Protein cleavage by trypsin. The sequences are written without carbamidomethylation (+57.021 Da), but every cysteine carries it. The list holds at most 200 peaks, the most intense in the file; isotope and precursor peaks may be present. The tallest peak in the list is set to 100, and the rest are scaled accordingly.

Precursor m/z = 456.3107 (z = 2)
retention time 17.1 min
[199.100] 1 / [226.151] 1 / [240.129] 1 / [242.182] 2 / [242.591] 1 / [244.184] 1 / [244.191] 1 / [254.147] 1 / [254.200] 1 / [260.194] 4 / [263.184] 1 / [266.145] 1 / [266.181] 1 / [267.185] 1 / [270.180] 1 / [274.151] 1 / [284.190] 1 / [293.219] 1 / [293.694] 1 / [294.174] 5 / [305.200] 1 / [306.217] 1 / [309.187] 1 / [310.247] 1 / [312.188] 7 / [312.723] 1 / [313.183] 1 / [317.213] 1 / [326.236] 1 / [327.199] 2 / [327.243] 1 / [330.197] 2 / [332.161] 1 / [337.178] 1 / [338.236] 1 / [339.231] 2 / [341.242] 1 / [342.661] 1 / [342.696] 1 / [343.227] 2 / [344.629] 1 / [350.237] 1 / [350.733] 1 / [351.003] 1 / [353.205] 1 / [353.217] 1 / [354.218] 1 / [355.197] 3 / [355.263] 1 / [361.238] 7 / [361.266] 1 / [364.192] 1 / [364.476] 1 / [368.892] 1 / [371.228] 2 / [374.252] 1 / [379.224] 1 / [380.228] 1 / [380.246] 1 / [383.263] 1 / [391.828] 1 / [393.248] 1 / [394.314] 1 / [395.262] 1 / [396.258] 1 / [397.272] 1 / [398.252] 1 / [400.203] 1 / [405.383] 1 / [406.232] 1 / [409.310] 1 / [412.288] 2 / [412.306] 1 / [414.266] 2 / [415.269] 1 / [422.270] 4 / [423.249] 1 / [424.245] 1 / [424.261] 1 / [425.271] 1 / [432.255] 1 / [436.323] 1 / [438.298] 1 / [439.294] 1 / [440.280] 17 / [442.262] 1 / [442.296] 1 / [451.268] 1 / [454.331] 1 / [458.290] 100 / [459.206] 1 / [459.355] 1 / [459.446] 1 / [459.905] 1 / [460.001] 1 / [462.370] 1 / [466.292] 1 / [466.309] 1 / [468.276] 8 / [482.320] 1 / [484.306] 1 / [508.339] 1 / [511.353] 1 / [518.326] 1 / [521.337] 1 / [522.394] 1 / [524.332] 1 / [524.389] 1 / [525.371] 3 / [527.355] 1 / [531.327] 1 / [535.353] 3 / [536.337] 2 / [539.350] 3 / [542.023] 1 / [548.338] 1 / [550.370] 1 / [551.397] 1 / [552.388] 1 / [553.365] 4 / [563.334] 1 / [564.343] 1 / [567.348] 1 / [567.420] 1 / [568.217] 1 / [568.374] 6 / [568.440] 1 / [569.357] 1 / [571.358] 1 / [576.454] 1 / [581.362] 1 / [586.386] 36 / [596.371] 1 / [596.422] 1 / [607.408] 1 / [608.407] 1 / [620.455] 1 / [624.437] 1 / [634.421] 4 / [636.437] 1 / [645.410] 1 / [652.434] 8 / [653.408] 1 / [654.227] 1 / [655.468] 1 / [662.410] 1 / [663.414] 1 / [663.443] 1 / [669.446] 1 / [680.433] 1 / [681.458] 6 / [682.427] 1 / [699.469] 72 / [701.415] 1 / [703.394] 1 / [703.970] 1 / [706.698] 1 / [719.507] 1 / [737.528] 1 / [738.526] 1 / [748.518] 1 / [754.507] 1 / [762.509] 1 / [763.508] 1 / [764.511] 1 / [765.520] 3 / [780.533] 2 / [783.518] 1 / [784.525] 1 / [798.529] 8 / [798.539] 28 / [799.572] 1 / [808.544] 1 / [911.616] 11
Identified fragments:
260.194,y2
361.238,y3
458.290,y4
586.386,y5
293.694,y5²⁺
699.469,y6
350.237,y6²⁺
798.539,y7
326.236,b3
454.331,b4
652.434,b6
765.520,b7
383.263,b7²⁺
242.182,y2-H2O
343.227,y3-H2O
440.280,y4-H2O
568.374,y5-H2O
569.357,y5-NH3
681.458,y6-H2O
780.533,y7-H2O
436.323,b4-H2O
634.421,b6-H2O
374.252,b7-H2O²⁺
624.437,a6
911.616,parent
226.151,int(KP)
309.187,int(KPT-H2O)
312.188,int(PTL)
327.199,int(KPT)
Proposed peptide: IVLKPTLK
Reliability: 99%
Mass error: -16.1 ppm
Order taken from the database: none